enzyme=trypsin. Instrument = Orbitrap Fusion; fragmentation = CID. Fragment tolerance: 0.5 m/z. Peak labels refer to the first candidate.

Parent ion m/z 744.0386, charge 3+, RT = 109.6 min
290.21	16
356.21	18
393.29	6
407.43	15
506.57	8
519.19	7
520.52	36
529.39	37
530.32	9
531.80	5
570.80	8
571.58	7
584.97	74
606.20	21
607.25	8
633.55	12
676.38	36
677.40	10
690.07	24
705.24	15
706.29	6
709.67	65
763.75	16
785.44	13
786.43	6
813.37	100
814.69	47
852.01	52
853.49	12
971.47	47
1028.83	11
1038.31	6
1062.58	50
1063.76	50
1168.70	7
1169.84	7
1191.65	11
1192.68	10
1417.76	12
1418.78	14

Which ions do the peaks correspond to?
{"290.21": "y2", "407.43": "b5²⁺", "519.19": "y5", "520.52": "b7²⁺", "529.39": "b3", "530.32": "b3 isotope", "531.80": "y10²⁺", "584.97": "b8²⁺", "606.20": "y6", "607.25": "y6 isotope", "633.55": "b9²⁺", "676.38": "b4", "677.40": "b4 isotope", "690.07": "b10²⁺", "705.24": "y7", "706.29": "y7 isotope", "709.67": "y13²⁺", "763.75": "b11²⁺", "785.44": "a5", "813.37": "b5 or b12²⁺", "971.47": "b16²⁺", "1028.83": "b17²⁺", "1062.58": "y10", "1168.70": "b8", "1191.65": "y11", "1192.68": "y11 isotope", "1417.76": "y13", "1418.78": "y13 isotope"}

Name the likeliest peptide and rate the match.
- [+229.1629]-GIEFHPEEPIFVSGGDDR, probability 99%

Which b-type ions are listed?
b3, b4, b5, b7, b8, b9, b10, b11, b16 and b17.